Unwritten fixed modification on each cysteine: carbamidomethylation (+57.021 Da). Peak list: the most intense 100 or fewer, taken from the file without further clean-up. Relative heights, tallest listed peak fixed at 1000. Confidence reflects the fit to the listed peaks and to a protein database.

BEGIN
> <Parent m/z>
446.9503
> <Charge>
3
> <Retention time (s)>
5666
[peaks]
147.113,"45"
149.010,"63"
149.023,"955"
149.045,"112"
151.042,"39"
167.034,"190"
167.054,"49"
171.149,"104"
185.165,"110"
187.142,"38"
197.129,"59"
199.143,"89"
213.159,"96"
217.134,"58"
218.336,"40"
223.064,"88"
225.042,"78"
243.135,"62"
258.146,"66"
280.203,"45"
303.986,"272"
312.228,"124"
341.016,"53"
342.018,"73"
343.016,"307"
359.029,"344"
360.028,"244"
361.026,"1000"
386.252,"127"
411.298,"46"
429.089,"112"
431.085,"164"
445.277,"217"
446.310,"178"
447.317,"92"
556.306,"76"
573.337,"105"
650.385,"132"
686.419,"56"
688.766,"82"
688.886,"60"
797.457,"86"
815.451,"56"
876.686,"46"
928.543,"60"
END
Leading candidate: VVLVLELQGLQK, 0.99
PTMs: none; Calculated mass: 1337.8282 Da; Precursor mass error: +0.6 ppm; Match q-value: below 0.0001; From protein: Neutral alpha-glucosidase AB (GANAB, F1N6Y1); Position in protein: 85-96; Precursor neutral mass: 1337.829 Da; Order taken from the database: G9-Q11
What each peak is: 147.113 y1 +K, 445.277 y4 +GLQ, 573.337 y5 +Q, 686.419 y6 +L, 815.451 y7 +E, 928.543 y8 +L, 199.143 b2 +VV, 312.228 b3 +L, 411.298 b4 +V, 258.146 y2-NH3, 556.306 y5-NH3, 797.457 y7-H2O, 171.149 a2

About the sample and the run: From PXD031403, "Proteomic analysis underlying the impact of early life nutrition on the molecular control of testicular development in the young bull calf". The specimen is from Bos taurus. The sample: material: testes parenchyma. Protease used: trypsin. Run on Q Exactive, fragmented with HCD.